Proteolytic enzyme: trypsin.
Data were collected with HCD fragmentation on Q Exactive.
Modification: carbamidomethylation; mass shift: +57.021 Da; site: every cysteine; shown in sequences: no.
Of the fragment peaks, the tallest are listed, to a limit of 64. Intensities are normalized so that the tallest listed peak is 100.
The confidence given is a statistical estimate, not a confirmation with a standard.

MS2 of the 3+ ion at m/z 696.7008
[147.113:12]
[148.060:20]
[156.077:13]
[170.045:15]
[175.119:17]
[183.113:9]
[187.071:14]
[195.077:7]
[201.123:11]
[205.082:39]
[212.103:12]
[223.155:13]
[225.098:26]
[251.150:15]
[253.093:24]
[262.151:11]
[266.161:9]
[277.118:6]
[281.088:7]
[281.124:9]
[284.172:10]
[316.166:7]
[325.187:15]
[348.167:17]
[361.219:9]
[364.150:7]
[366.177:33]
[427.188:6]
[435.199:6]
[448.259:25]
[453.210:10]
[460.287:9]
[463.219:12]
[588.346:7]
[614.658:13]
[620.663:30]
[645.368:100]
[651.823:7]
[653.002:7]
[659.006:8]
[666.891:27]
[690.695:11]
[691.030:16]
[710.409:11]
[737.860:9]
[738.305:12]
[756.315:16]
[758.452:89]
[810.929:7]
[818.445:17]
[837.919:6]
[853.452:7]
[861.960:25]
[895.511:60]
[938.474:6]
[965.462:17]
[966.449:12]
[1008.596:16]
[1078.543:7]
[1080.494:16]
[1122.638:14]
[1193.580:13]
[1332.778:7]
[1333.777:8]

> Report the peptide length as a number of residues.
It contains 19 residues.

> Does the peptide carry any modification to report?
No reportable modification.

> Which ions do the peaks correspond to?
175.119 (y1 +R) | 262.151 (y2 +S) | 361.219 (y3 +V) | 460.287 (y4 +V) | 588.346 (y5 +Q) | 645.368 (y6 +G) | 758.452 (y7 +L) | 895.511 (y8 +H) | 448.259 (y8^2+) | 1008.596 (y9 +L) | 1122.638 (y10 +N) | 1332.778 (y12 +PL) | 666.891 (y12^2+) | 710.409 (y13^2+ +S) | 818.445 (y15^2+ +SE) | 861.960 (y16^2+ +S) | 620.663 (y17^3+ +H) | 659.006 (y18^3+ +D) | 366.177 (b3 +IDH) | 453.210 (b4 +S) | 756.315 (b7 +SES) | 427.188 (b8^2+ +P) | 966.449 (b9 +L) | 1080.494 (b10 +N) | 1193.580 (b11 +L) | 853.452 (y16-NH3^2+) | 348.167 (b3-H2O) | 435.199 (b4-H2O) | 738.305 (b7-H2O) | 201.123 (a2) | 690.695 (prec-H2O^3+) | 691.030 (prec-NH3^3+) | 223.155 (internal LH-CO) | 225.098 (internal HS) | 251.150 (internal LH) | 253.093 (internal DH) | 325.187 (internal PLN) | 1333.777 (y12 iso1)

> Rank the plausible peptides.
IDHSSESPLNLHLGQVVSR
P(correct): 99%